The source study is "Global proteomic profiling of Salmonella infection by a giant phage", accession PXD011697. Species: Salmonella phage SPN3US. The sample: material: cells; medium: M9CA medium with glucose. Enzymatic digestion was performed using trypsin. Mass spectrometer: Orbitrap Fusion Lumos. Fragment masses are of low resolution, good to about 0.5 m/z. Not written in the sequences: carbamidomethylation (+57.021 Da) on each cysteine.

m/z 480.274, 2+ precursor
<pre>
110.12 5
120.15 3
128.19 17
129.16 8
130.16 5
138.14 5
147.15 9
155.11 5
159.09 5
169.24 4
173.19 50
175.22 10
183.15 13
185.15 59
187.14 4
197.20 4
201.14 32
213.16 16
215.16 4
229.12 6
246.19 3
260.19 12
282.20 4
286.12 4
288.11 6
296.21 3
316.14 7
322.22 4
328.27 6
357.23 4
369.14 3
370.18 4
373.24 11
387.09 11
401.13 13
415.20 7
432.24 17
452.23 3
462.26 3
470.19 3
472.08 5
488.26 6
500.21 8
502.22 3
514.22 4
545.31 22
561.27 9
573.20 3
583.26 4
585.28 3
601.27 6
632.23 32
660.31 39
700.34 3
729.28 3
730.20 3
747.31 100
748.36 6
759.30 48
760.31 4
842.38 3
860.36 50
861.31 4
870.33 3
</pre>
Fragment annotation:
147.15: y1
260.19: y2
373.24: y3
488.26: y4
545.31: y5
660.31: y6
759.30: y7
860.36: y8
201.14: b2
415.20: b4
700.34: b7
470.19: y4-H2O
842.38: y8-H2O
183.15: b2-H2O
282.20: b3-H2O
173.19: a2
760.31: y7 13C
861.31: y8 13C
Candidates, best first:
- VTVDGDIIK, probability 99%
Mods: none | Molecular formula: C42H74N10O15 | Theoretical neutral mass: 958.5335 Da | Matched intensity: 42% | Cleavages seen: 8 of 8 | Order taken from the database: none